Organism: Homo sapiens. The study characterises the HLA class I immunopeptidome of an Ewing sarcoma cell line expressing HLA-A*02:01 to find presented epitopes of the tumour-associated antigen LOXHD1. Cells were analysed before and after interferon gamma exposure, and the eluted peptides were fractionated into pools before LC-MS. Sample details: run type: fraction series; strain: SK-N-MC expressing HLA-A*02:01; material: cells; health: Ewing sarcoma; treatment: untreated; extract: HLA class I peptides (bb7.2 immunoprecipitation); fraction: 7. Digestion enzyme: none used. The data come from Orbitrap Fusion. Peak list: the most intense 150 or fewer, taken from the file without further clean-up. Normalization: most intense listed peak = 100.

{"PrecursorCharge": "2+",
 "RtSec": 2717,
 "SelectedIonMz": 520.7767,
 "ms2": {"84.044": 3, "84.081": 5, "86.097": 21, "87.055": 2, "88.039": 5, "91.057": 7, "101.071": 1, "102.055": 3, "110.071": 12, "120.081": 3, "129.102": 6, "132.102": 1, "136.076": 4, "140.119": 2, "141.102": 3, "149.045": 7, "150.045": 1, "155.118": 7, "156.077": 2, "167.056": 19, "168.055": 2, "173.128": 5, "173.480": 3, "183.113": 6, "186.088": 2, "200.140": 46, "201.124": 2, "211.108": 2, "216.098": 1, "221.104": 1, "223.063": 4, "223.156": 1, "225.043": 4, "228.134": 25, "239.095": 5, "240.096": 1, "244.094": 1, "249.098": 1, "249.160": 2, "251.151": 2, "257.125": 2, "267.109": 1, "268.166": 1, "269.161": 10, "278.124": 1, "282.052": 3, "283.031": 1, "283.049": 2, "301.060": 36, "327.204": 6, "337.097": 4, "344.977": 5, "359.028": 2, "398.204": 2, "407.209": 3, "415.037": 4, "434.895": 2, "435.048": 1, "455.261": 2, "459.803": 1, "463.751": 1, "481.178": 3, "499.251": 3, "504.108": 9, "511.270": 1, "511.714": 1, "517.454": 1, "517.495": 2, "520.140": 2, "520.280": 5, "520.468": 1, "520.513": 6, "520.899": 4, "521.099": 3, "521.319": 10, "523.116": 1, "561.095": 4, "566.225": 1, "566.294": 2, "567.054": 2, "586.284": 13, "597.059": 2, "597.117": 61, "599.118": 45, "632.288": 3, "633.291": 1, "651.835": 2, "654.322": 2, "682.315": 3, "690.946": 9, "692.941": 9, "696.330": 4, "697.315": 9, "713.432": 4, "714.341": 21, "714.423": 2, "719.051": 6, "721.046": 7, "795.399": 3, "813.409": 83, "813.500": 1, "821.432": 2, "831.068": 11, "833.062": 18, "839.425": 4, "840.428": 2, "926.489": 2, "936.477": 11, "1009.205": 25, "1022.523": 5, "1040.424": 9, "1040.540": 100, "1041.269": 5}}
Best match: NIVQSTEHL
Confidence: highly likely
Chemical formula: C44H73N13O16; Monoisotopic mass: 1039.5298 Da; Bond coverage: 8 of 8; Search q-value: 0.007; Taxon: Homo sapiens; Order not shown by the fragments: none
Matched peaks:
132.102	y1
269.161	y2
398.204	y3
499.251	y4
586.284	y5
714.341	y6
813.409	y7
407.209	y7 2+
926.489	y8
463.751	y8 2+
228.134	b2
327.204	b3
455.261	b4
251.151	y2-H2O
696.330	y6-H2O
697.315	y6-NH3
795.399	y7-H2O
211.108	b2-NH3
87.055	a1
200.140	a2
1040.540	precursor
84.044	immonium E-H2O
86.097	immonium L/I
101.071	immonium Q
102.055	immonium E
110.071	immonium H